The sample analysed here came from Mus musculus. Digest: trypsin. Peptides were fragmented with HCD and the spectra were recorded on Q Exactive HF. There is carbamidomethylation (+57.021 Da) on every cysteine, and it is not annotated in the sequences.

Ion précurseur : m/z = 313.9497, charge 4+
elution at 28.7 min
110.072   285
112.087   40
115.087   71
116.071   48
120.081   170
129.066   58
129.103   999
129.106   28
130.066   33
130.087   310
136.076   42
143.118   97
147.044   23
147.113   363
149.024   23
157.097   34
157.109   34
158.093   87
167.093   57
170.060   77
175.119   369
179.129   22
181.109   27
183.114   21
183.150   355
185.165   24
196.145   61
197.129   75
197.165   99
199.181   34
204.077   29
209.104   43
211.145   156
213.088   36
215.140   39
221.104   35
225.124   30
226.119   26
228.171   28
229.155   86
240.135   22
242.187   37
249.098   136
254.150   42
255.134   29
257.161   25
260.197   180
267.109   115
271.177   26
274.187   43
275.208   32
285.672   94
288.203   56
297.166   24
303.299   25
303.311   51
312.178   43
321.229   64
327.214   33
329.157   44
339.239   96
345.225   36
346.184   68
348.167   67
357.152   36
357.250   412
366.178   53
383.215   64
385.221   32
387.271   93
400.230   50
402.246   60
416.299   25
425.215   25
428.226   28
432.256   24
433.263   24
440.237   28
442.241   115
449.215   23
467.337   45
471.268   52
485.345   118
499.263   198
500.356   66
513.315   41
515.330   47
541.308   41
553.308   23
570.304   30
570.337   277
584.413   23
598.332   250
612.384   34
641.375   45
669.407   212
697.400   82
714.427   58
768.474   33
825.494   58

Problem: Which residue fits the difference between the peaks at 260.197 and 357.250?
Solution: Measured gap 97.053 versus residue mass 97.053: a match to proline (P).

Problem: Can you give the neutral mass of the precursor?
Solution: By the relation M = (m/z − 1.00728) × 4, M is 1251.770 Da.

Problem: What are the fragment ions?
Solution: 129.103 y1-H2O, 357.250 y3, 147.113 y1, 130.087 y1-NH3, 260.197 y2, 485.345 y4, 339.239 y3-H2O, 129.066 b2, 467.337 y4-H2O, 112.087 imm. R-NH3, 242.187 y2-H2O, 570.304 b6, 584.413 y5, 179.129 y3++

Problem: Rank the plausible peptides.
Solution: AGIRDGVVKPLK
Certainty: 0.99